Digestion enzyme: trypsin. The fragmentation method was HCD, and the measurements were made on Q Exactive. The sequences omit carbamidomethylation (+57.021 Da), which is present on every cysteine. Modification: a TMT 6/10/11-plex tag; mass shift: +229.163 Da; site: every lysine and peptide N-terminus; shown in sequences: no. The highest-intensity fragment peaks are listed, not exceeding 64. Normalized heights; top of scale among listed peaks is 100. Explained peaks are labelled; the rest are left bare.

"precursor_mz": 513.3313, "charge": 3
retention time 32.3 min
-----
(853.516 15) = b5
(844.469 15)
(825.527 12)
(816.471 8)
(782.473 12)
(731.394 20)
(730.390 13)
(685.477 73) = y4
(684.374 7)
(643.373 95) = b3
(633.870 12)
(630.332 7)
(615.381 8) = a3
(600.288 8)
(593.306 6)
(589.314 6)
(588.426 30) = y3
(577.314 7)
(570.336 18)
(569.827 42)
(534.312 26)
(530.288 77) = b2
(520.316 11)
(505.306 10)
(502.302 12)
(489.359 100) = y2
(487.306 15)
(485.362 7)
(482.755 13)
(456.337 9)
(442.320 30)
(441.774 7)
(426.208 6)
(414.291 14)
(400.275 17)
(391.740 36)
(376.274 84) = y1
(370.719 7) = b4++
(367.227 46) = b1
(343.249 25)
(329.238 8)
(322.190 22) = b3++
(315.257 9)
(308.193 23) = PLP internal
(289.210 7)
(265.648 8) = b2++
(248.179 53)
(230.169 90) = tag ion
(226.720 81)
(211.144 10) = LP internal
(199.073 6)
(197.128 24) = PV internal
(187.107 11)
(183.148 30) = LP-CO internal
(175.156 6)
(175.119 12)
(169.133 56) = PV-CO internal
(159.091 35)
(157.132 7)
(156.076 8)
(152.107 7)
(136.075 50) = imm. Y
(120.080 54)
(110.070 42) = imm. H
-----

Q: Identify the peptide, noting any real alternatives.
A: HYLPLPVIK
Confidence in the match: very strong
Other possibilities: none